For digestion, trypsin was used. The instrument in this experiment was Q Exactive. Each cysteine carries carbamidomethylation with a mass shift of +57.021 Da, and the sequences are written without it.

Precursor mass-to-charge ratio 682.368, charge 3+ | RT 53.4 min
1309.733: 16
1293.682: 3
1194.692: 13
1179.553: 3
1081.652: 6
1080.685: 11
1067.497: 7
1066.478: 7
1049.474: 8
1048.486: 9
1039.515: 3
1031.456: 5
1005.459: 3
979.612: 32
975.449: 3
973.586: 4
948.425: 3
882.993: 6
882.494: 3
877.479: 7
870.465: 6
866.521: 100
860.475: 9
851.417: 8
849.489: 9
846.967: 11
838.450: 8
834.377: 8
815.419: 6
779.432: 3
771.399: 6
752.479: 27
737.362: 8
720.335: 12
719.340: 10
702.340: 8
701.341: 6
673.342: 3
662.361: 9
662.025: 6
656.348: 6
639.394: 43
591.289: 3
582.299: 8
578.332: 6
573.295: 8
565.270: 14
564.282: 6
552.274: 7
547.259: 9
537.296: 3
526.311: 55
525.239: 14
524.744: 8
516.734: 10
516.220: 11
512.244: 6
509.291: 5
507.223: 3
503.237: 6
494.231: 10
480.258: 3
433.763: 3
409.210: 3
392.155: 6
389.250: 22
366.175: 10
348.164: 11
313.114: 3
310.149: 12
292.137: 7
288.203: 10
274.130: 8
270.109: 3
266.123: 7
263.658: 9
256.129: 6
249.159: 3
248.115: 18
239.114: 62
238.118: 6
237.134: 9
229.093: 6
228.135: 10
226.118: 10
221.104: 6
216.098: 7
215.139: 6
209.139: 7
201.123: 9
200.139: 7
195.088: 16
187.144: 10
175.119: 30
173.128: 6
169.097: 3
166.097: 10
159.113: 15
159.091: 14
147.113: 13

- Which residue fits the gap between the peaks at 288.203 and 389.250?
  The step is 101.047; threonine (T) has residue mass 101.048 and matches it.

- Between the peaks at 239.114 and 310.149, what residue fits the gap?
  The gap equals 71.035 and corresponds to alanine (A), which has a residue mass of 71.037.

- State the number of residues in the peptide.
  A total of 18 residues.

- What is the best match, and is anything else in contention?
  HTAPSAK(+43.01)DNTINLIHTLR
How sure: very likely, 90%

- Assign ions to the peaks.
  169.10,internal AP
175.12,y1
187.14,internal TI-CO
200.14,internal IN-CO
215.14,internal TI
216.10,internal NT
221.10,b2-H2O
228.14,internal IN
238.12,internal APS-H2O
239.11,b2
256.13,internal APS
263.66,y4^2
274.13,b6-H2O^2
288.20,y2
292.14,b3-H2O
310.15,b3
389.25,y3
433.76,y7^2
494.23,b5
509.29,y4-NH3
524.74,b10-H2O^2
525.24,b10-NH3^2
526.31,y4
547.26,b6-H2O
565.27,b6
639.39,y5
719.34,b7-NH3
752.48,y6
834.38,b8-NH3
849.49,y7-NH3
866.52,y7
948.43,b9-NH3
979.61,y8
1048.49,b10-H2O
1049.47,b10-NH3
1066.48,b10
1179.55,b11
1194.69,y10
1309.73,y11

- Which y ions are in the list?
  y1, y2, y3, y4, y5, y6, y7, y8, y10 and y11.

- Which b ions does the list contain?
  b2, b3, b5, b6, b10 and b11.

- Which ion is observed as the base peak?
  m/z 866.521 is y7: the last 7 residues (NLIHTLR), charge 1+.

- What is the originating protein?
  Arp2/3 complex 34 kDa subunit (DPMN_062582, A0A9D4C9Z3), residues 240 to 257.